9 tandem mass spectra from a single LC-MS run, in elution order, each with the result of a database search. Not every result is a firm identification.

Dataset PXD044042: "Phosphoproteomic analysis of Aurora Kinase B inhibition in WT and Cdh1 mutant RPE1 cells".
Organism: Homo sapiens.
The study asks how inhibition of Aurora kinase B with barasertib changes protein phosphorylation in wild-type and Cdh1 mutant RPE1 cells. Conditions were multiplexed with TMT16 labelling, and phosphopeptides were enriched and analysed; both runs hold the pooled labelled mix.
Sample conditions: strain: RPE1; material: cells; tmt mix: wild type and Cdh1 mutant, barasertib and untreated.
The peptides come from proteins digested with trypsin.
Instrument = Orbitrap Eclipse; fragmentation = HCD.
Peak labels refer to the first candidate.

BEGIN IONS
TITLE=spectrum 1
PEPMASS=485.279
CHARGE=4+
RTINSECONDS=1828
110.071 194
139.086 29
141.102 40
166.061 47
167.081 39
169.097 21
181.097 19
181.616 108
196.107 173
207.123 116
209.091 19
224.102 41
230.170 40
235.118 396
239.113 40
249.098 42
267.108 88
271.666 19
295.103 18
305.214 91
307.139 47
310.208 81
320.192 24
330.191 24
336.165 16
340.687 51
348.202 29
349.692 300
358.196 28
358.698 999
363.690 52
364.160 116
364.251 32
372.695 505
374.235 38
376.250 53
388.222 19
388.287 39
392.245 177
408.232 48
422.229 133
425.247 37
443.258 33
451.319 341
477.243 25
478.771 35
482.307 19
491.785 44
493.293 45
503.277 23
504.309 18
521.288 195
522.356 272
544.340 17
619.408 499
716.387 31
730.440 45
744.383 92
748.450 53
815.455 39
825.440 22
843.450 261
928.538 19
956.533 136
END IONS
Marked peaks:
immonium H 110.071
int(GS(-h2o)P) 224.102
whole tag 305.214
y3²⁺ 310.208
int(LPH) 348.202
int(PHE) 364.160
a1 364.251
b1 392.245
y5²⁺ 443.258
y1 451.319
int(LPHE) 477.243
y6²⁺ 491.785
a2 493.293
b2-H2O 503.277
b2 521.288
y2 522.356
y3 619.408
a5 716.387
y4-H2O 730.440
b5 744.383
y4 748.450
a6 815.455
b6-H2O 825.440
b6 843.450
a7 928.538
b7 956.533
Ranking:
  (tmtpro)-SEGS(-h2o)PVLPHEPAK(tmtpro), good, 85%
  something else, speculative, 15%
Molecular formula: C75[13C]14H142N18[15N]4O25

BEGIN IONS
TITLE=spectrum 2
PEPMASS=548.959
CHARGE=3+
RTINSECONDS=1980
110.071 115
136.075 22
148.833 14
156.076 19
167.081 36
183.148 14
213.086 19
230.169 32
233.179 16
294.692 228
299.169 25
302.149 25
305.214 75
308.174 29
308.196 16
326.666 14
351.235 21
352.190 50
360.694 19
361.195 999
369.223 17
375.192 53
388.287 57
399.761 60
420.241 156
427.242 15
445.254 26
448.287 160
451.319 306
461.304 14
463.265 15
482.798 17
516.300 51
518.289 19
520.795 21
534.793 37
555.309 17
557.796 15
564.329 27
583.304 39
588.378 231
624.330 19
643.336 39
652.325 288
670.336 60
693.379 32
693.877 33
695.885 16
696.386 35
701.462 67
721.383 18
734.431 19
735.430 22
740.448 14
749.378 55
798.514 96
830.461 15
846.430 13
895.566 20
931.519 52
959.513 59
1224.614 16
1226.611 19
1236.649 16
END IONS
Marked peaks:
immonium H 110.071
immonium Y 136.075
y2²⁺ 294.692
whole tag 305.214
int(PPL) 308.196
y3²⁺ 351.235
y4²⁺ 399.761
b1 420.241
int(PPLH) 445.254
y5²⁺ 448.287
y1 451.319
y6-H3PO4²⁺ 482.798
precursor-H3PO4³⁺ 516.300
a2 555.309
y7-H3PO4²⁺ 564.329
b2 583.304
y2 588.378
b3-H3PO4 652.325
y3 701.462
b4-H3PO4 749.378
y4 798.514
b5-H3PO4 846.430
y5 895.566
b6-H3PO4 959.513
Ranking:
  (tmtpro)-DYS(ph)PPLHK(tmtpro), firm, 99%
Molecular formula: C60[13C]14H116N13[15N]4O22P

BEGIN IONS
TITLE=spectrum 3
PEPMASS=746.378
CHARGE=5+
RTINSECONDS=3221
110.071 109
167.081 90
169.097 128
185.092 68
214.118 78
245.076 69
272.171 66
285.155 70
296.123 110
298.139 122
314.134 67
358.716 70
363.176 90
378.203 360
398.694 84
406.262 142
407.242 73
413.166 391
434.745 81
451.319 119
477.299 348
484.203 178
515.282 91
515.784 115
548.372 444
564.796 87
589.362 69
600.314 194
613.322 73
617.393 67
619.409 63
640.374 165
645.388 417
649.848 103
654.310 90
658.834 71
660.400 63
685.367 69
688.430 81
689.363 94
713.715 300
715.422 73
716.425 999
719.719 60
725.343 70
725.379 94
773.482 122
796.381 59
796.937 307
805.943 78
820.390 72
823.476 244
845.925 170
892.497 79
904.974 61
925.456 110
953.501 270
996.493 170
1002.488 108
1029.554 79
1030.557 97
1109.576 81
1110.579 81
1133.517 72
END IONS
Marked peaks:
int(PS-H2O) 167.081
int(AP) 169.097
int(PS) 185.092
int(AAA) 214.118
int(ED) 245.076
int(AAAA) 285.155
int(PSE-H2O) 296.123
int(PAE) 298.139
int(PSE) 314.134
b1 406.262
int(PAED) 413.166
y1 451.319
b2 477.299
int(PAEDA) 484.203
y2 548.372
a4 617.393
y9-H3PO4²⁺ 640.374
b4 645.388
a5 688.430
y9²⁺ 689.363
b5 716.425
y4 773.482
y12-H3PO4²⁺ 796.937
y12²⁺ 845.925
y14-H3PO4²⁺ 904.974
y15-H3PO4²⁺ 953.501
y15²⁺ 1002.488
b9-H2O 1110.579
Ranking:
  (tmtpro)-TAPAAPAEDAVAAAAAAPSEPSEPSRPS(ph)PQPK(tmtpro), fair, 70%
  (tmtpro)-TAPAAPAEDAVAAAAAAPSEPSEPS(ph)RPSPQPK(tmtpro), speculative, 20%
The site of the modification is ambiguous.

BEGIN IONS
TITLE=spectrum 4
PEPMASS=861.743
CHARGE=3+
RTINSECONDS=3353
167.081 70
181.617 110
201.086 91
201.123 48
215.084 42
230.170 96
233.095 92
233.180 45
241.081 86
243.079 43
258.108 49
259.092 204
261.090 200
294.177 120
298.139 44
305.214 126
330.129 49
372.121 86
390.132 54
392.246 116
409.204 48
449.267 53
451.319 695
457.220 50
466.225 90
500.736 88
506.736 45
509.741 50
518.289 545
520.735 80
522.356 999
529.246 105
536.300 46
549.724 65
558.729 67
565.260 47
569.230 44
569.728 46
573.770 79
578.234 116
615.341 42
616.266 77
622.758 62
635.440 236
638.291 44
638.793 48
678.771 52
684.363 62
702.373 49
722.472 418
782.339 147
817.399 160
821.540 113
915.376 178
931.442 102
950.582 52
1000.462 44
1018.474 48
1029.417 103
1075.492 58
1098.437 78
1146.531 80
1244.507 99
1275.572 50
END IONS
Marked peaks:
int(AE) 201.086
int(SL) 201.123
int(EM-CO) 233.095
int(EE-H2O) 241.081
int(EM-H2O) 243.079
int(GAE) 258.108
int(EE) 259.092
int(EM) 261.090
whole tag 305.214
int(AEE) 330.129
int(EEM-H2O) 372.121
int(EEM) 390.132
b1 392.246
b2 449.267
y1 451.319
b3-H3PO4 518.289
y2 522.356
b4-H3PO4 615.341
b3 616.266
y3 635.440
b5-H3PO4 702.373
y4 722.472
b5-H2O 782.339
b6-H3PO4 817.399
y5 821.540
b6 915.376
b7-H3PO4 931.442
y6 950.582
b8-H3PO4 1018.474
b7 1029.417
b9-H3PO4 1075.492
b8-H2O 1098.437
b10-H3PO4 1146.531
b10 1244.507
b11-H3PO4 1275.572
Ranking:
  (tmtpro)-SGS(ph)PSDNSGAEEMEVSLAK(tmtpro), firm, 98%
Molecular formula: C91[13C]14H174N23[15N]4O43PS

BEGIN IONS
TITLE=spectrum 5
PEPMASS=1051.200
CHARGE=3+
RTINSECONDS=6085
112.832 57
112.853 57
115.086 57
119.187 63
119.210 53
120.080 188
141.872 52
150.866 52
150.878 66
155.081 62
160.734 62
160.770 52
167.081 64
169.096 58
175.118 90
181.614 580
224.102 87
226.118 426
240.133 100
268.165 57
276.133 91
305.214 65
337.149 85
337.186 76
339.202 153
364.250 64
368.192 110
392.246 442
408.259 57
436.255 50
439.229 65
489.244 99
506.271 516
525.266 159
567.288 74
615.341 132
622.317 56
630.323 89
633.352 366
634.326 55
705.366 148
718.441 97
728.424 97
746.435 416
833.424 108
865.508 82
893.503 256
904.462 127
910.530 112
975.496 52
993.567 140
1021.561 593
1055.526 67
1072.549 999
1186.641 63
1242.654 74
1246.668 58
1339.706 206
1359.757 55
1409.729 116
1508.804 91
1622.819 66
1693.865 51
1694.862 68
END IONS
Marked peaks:
immonium F 120.080
int(PG) 155.081
int(PA) 169.096
y1 175.118
int(QP) 226.118
int(PAA) 240.133
int(PGL) 268.165
int(FQ) 276.133
whole tag 305.214
int(PQL) 339.202
a1 364.250
int(PAAQ) 368.192
b1 392.246
int(PGLPA) 436.255
int(PAAQA) 439.229
y4-NH3 489.244
y4 506.271
int(PQLAD) 525.266
int(PAAQAQ) 567.288
b4-H2O 615.341
int(PGSIFQ) 630.323
b4 633.352
y5 634.326
y6 705.366
a5 718.441
b5-H2O 728.424
b5 746.435
y7 833.424
a6 865.508
b6 893.503
y8 904.462
y9 975.496
a7 993.567
b7 1021.561
y10-NH3 1055.526
y10 1072.549
y12 1242.654
b9 1246.668
y13 1339.706
b10 1359.757
y16-H3PO4 1622.819
y17-H3PO4 1693.865
y17-H3PO4 isotope 1694.862
Ranking:
  (tmtpro)-SPGSIFQPQLADVS(ph)PGLPAAQAQPSFR at M+1, firm, 99%
Molecular formula: C132[13C]7H218N35[15N]2O44P

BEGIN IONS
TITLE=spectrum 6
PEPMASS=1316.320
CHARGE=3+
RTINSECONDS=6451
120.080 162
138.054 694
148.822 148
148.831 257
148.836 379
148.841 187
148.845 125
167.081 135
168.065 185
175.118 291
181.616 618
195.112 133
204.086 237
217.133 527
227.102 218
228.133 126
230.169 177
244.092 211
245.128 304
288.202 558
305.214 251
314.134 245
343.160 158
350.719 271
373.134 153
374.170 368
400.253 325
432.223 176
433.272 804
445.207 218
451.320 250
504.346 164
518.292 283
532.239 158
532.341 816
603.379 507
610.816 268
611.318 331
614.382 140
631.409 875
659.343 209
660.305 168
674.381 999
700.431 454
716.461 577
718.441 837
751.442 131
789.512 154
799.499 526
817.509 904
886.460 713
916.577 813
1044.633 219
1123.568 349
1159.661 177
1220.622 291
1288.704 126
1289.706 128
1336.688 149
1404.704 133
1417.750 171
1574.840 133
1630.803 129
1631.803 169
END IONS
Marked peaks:
immonium F 120.080
y1 175.118
int(PP) 195.112
int(PF-CO) 217.133
int(PE) 227.102
int(VQ) 228.133
int(QD) 244.092
int(PF) 245.128
y2 288.202
whole tag 305.214
int(SPE) 314.134
int(VQD) 343.160
int(QDE) 373.134
int(PFE) 374.170
b1 433.272
int(PFEA) 445.207
a2 504.346
y4 518.292
int(PFEAS) 532.239
b2 532.341
y12-H3PO4²⁺ 610.816
y12-H3PO4²⁺ isotope 611.318
b3-NH3 614.382
b3 631.409
y13-H3PO4²⁺ 659.343
y6 674.381
b4-H2O 700.431
b4 718.441
a5 789.512
b5-H2O 799.499
b5 817.509
y8 886.460
b6 916.577
b7 1044.633
y11-H3PO4 1123.568
b8 1159.661
y12-H3PO4 1220.622
b9 1288.704
b9 isotope 1289.706
y14-H3PO4 1404.704
b10 1417.750
y16-H3PO4 1630.803
y16-H3PO4 isotope 1631.803
Ranking:
  (tmtpro)-QVVSVVQDEEVGLPFEASPESPPPAS(ph)PDGVTEIR at M+1, firm, 99%
Molecular formula: C164[13C]7H271N40[15N]2O62P

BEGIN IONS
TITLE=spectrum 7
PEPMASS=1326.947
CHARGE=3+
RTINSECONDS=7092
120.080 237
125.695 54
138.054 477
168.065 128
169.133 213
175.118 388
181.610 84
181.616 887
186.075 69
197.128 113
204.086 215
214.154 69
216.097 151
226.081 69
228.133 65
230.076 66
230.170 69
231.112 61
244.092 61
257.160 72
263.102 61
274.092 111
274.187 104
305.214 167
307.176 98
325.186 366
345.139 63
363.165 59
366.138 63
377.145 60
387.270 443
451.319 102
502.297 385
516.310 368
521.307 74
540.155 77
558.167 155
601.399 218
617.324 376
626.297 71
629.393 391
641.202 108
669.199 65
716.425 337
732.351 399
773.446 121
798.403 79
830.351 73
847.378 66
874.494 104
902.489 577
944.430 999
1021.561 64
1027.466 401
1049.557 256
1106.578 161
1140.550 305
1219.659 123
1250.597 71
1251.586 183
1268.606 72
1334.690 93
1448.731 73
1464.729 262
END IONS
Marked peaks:
immonium F 120.080
int(PV-CO) 169.133
y1 175.118
int(PV) 197.128
int(SQ) 216.097
int(NE-H2O) 226.081
int(NI) 228.133
int(DN) 230.076
int(NE) 244.092
y2-NH3 257.160
int(FD) 263.102
y2 274.187
whole tag 305.214
int(PVQ) 325.186
int(TNE) 345.139
int(SQF) 363.165
int(DNF) 377.145
y3 387.270
y4 502.297
b2 516.310
int(PDDDD) 558.167
a3 601.399
y5 617.324
b3 629.393
b4 716.425
y6 732.351
b5 773.446
y7-NH3 830.351
y7 847.378
a6 874.494
b6 902.489
y8 944.430
a7 1021.561
y17²⁺ 1027.466
b7 1049.557
b8 1106.578
y10-H3PO4 1140.550
b9 1219.659
y11-H3PO4 1268.606
b10 1334.690
b11 1448.731
y13-H3PO4 1464.729
Ranking:
  (tmtpro)-PNISGEFGLDNFDSQFTNEPVQLT(ph)PDDDDIVR, firm, 99%
Molecular formula: C164[13C]7H258N41[15N]2O64P

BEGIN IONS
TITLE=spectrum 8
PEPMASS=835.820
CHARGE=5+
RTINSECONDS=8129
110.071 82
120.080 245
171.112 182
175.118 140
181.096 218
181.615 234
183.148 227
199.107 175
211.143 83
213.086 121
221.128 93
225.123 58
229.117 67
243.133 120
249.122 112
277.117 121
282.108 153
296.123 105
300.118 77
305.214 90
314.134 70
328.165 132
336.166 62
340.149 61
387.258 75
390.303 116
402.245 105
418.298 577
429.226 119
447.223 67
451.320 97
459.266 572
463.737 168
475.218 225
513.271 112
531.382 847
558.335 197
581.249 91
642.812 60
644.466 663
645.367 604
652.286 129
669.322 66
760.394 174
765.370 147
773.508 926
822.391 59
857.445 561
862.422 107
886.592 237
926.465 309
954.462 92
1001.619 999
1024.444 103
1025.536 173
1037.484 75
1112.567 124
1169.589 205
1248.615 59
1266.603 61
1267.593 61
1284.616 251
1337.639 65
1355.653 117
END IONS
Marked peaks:
immonium H 110.071
immonium F 120.080
int(LG) 171.112
y1 175.118
int(PT-H2O) 181.096
int(PI-CO) 183.148
int(PT) 199.107
int(PI) 211.143
int(DP) 213.086
int(TF-CO) 221.128
int(LE-H2O) 225.123
int(LD) 229.117
int(LE) 243.133
int(TF) 249.122
int(FE) 277.117
int(PDS-H2O) 282.108
int(DPT-H2O) 296.123
int(PDS) 300.118
whole tag 305.214
int(DPT) 314.134
int(PTH) 336.166
a1 390.303
y4 402.245
b1 418.298
y9²⁺ 429.226
y5 459.266
y10-H3PO4²⁺ 463.737
int(PTFE) 475.218
y11-H3PO4²⁺ 513.271
b2 531.382
y6 558.335
int(PTHMN) 581.249
y14-H3PO4²⁺ 642.812
b3 644.466
y7 645.367
int(PTHMNA) 652.286
y8 760.394
b4 773.508
y9 857.445
b5 886.592
y10-H3PO4 926.465
b6 1001.619
y10 1024.444
y11-H3PO4 1025.536
y12-H3PO4 1112.567
y13-H3PO4 1169.589
y14-H3PO4 1284.616
y15-H3PO4 1355.653
Ranking:
  (tmtpro)-LILELDPTFEPIPTHMNALGSQAN(deam)GSVS(ph)PDSVGGGLR, good, 90%
Molecular formula: C173[13C]7H290N45[15N]2O62PS

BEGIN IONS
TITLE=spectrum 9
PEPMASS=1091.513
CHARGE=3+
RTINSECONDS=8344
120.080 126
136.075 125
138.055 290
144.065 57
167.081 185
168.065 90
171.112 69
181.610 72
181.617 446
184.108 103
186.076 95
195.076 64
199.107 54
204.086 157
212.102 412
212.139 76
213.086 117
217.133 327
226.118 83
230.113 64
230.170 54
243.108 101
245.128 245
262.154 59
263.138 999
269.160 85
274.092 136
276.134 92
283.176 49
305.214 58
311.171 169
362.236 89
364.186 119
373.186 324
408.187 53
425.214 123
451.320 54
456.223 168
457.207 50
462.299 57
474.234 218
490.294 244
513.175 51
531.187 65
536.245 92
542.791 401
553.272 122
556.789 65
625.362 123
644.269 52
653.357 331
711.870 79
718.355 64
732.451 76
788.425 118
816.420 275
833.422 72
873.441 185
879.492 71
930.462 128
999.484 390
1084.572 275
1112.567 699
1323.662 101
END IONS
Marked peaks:
immonium F 120.080
immonium Y 136.075
int(IG) 171.112
int(PN-CO) 184.108
int(TP) 199.107
int(PN) 212.102
int(QT) 230.113
int(NQ) 243.108
y2-H2O 245.128
y2 263.138
int(FQ) 276.134
whole tag 305.214
int(PNV) 311.171
b1 362.236
y3 364.186
int(PFQ) 373.186
int(PNVN) 425.214
int(NVNQ) 456.223
a2 462.299
y4-H2O 474.234
b2 490.294
int(PNVNQ) 553.272
a3 625.362
b3 653.357
y6-H2O 718.355
a4 788.425
b4 816.420
b5 873.441
b6 930.462
b7-H3PO4 999.484
b8-H3PO4 1112.567
b10-H3PO4 1323.662
Ranking:
  (tmtpro)-GQYYGGS(ph)LPNVNQIGSGTMDLPFQTPF, good, 90%
Molecular formula: C138[13C]7H216N33[15N]2O47PS